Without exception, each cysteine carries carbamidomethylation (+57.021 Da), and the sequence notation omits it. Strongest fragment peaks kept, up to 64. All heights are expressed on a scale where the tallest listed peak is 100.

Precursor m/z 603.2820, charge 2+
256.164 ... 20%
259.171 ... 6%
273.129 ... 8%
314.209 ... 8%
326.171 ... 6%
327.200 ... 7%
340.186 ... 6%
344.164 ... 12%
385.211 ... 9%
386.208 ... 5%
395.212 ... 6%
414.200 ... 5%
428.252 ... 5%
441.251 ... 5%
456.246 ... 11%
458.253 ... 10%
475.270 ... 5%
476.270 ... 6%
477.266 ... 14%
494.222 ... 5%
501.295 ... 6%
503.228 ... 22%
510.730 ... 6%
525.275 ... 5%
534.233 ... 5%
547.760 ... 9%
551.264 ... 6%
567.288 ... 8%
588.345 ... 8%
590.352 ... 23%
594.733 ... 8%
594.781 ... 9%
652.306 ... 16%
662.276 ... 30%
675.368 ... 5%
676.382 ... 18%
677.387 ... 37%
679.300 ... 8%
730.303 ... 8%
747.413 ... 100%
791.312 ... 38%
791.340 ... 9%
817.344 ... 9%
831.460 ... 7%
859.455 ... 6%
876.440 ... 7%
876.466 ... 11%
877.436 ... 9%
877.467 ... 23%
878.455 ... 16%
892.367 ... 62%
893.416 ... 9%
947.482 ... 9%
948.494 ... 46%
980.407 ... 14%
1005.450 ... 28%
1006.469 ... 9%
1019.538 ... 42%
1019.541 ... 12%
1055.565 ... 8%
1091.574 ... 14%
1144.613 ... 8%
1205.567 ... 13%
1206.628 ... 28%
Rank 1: SLLTEENEDR
Confidence: leaning, 65%
Precursor neutral mass: 1204.549 Da
Peak labels: b3 (314.209), y8-H2O++ (494.222), y8++ (503.228), y5 (662.276), y6 (791.312), y7 (892.367), y8 (1005.450), precursor (1205.567)

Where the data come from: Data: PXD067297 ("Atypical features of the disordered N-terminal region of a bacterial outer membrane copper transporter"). organism=Caulobacter vibrioides NA1000. Recorded for this sample: strain: NA1000; medium: PYE. Enzyme: trypsin. The experiment used timsTOF Pro as its mass spectrometer.